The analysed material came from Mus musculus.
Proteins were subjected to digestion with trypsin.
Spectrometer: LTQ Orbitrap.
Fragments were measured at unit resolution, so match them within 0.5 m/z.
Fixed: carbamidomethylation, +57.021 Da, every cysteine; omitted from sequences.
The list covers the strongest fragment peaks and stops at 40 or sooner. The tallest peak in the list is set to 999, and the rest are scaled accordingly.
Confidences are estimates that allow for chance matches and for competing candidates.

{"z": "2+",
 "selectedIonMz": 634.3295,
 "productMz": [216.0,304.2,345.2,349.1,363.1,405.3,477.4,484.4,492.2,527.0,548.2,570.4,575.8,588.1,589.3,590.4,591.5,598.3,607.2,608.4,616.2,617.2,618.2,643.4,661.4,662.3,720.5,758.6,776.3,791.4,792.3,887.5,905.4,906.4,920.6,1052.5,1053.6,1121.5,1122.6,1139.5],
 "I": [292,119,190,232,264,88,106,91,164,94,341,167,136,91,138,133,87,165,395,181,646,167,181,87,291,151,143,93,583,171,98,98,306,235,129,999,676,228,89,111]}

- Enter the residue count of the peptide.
  Length: 11 residues.

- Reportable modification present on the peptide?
  No.

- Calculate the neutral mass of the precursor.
  1266.644 Da [(m/z − 1.00728) × 2].

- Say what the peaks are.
  1052.5 is y9, 1053.6 is y9 M+1, 776.3 is y7, 607.2 is b5, 548.2 is y5, 905.4 is y8, 216.0 is b2, 661.4 is y6, 363.1 is b3, 349.1 is y3, 1121.5 is b10, 345.2 is b3-H2O, 608.4 is b5 M+1, 791.4 is b7, 492.2 is b4, 662.3 is y6 M+1, 589.3 is b5-H2O, 304.2 is b5++, 792.3 is b7 M+1, 527.0 is y9++, 1122.6 is b10 M+1

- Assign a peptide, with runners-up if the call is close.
  - SKFEDLAKSDK | almost certain

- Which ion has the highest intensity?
  m/z: 1052.5 | Ion: y9 | Description: the last 9 residues (FEDLAKSDK), charge 1+

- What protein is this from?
  High mobility group protein B2 (Hmgb2, P30681), residues 58 to 68.

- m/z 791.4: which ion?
  The m/z 791.4 peak is b7, meaning the first 7 residues (SKFEDLA), charge 1+.

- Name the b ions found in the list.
  b2, b3, b4, b5, b7 and b10.